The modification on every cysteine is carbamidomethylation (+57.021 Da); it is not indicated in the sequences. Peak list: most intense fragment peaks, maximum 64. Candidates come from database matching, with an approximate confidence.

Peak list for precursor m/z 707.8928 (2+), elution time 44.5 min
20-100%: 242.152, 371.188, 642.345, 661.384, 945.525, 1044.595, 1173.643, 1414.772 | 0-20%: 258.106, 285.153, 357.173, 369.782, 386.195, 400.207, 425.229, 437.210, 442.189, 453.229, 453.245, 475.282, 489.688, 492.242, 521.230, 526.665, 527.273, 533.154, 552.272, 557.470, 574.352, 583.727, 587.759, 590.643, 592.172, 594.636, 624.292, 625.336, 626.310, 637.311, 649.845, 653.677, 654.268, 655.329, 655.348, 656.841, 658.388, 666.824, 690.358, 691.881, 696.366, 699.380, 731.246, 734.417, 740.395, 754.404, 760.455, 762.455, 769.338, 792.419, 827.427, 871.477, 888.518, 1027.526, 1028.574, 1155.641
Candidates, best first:
* LQEVGQVSVSLQK (near certain, 99%)
Precursor error: -8.3 ppm
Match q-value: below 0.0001
Precursor neutral mass: 1413.771 Da
What each peak is: 242.152 is b_2; 258.106 is int(QE); 285.153 is int(VGQ); 357.173 is int(QEV); 371.188 is b_3; 453.229 is b_4-17; 475.282 is y_4; 527.273 is b_5; 574.352 is y_5; 642.345 is y_12-18(2+); 655.348 is b_6; 661.384 is y_6; 699.380 is p-17(2+); 754.404 is b_7; 760.455 is y_7; 871.477 is y_8-17; 888.518 is y_8; 945.525 is y_9; 1027.526 is b_10; 1044.595 is y_10; 1155.641 is y_11-18; 1173.643 is y_11; 1414.772 is p

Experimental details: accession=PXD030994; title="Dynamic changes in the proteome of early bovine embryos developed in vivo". Sampled organism(s): Bos taurus. Conditions of this sample: strain: Holstein (donor dams); material: pooled embryos; setting: developed in vivo; time: blastocyst. Digest: trypsin. Measurements were performed with timsTOF Pro as the instrument.